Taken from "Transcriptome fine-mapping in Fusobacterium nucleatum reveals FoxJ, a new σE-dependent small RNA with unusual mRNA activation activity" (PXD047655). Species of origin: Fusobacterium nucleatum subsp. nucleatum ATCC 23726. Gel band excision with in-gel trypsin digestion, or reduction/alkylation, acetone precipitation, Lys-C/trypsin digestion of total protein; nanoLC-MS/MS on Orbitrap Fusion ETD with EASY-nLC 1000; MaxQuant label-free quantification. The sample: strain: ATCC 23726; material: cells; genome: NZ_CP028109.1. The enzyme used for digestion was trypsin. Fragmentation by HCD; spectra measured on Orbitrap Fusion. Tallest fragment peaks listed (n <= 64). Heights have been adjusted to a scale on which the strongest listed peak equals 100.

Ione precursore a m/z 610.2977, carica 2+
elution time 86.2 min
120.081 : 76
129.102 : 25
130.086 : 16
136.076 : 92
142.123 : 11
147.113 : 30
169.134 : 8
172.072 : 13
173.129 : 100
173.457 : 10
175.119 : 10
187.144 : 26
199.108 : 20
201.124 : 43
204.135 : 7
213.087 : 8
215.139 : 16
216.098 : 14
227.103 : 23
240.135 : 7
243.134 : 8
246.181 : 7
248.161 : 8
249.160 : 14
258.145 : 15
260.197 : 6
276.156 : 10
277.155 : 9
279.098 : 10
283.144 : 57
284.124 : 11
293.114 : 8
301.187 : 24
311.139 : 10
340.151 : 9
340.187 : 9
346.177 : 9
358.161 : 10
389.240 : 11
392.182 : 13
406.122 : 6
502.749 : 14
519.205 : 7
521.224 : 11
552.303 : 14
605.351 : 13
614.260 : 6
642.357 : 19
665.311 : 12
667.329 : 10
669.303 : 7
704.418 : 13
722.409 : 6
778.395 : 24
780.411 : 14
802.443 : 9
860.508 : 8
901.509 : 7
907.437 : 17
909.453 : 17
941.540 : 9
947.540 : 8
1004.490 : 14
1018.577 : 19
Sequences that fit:
  FYEIDYLEK (almost certain)
Modifications: none
Molecular formula: C59H82N10O18
Calculated monoisotopic mass: 1218.5809 Da
Error: -0.0 ppm
Share of listed intensity explained: 40%
Backbone bonds with an ion: 7 of 8
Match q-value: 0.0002
Protein match: TIGR02687 family protein (HMPREF0397_1327, D5RDP2)
Neutral mass: 1218.581 Da
Residues whose order the peaks leave open: F1-Y2
Fragment annotation:
120.08	F immonium
129.10	y1-18
130.09	y1-17
136.08	Y immonium
147.11	y1
258.15	y2-18
276.16	y2
283.14	a2
311.14	b2
340.15	int EID-18
358.16	int EID
389.24	y3
392.18	int IDY
521.22	int YEID
552.30	y4
667.33	y5
780.41	y6
909.45	y7